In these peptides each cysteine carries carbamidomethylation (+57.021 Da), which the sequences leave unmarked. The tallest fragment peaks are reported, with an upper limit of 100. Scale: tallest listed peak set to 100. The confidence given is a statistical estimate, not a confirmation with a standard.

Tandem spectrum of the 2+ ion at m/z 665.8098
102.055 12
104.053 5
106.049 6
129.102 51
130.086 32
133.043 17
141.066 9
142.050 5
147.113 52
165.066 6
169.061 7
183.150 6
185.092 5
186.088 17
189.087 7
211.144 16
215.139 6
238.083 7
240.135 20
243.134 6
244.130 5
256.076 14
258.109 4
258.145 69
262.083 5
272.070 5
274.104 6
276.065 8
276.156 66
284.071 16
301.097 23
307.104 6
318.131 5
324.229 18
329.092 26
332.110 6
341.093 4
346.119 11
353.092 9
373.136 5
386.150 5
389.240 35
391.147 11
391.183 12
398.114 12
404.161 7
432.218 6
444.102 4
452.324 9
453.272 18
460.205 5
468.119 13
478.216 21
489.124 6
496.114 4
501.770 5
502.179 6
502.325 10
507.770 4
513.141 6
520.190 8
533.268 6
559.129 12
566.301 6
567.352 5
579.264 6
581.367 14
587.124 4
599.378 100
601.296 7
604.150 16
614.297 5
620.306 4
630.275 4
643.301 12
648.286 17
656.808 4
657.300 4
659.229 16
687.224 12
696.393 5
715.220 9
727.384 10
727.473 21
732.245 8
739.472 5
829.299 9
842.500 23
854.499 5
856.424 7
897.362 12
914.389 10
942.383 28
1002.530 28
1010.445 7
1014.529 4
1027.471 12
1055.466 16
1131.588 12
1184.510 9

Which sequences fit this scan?
1. GGS(ph)T(ph)RIPLIEK [99%]

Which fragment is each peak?
102.055 (E immonium), 129.102 (y1-18), 130.086 (y1-17), 147.113 (y1), 258.145 (y2-18), 276.156 (y2), 324.229 (internal IPL), 389.240 (y3), 453.272 (internal PLIE), 502.325 (y4), 581.367 (y5-18), 599.378 (y5), 656.808 (prec-18^2), 657.300 (prec-17^2), 715.220 (b6-17), 732.245 (b6), 829.299 (b7), 914.389 (a8), 942.383 (b8), 1027.471 (a9), 1055.466 (b9), 1184.510 (b10)

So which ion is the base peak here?
Assignment for m/z 599.378: y5, i.e. the last 5 residues (PLIEK), charge 1+.

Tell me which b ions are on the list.
b6, b7, b8, b9 and b10.

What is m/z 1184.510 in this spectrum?
The ion b10 accounts for m/z 1184.510: the first 10 residues (GGSTRIPLIE), charge 1+.

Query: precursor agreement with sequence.
The error is -3.3 ppm relative to the theoretical m/z of 665.8120.